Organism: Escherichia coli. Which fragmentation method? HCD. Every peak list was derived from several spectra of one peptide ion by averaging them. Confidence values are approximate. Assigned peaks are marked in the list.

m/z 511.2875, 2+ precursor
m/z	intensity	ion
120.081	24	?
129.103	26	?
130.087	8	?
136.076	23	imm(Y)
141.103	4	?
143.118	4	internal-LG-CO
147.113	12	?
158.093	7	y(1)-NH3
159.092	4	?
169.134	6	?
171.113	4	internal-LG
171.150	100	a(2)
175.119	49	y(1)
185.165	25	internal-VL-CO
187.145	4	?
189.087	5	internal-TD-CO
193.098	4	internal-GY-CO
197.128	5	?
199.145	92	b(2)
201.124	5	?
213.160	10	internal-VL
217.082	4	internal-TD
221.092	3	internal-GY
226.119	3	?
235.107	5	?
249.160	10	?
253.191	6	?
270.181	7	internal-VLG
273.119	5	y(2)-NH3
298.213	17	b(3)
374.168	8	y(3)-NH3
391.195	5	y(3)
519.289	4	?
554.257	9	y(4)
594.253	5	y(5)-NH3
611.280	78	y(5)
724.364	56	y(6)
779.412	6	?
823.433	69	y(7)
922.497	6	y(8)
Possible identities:
  VVVLGYTDR, probability 99%
Modifications: none | Elemental formula: C46H76N12O14 | Monoisotopic mass: 1020.5604 Da | Matched intensity: 82% | Bonds covered: 7 of 8 | Protein match: Outer membrane protein A (ompA, P0A910) | Location: 255-263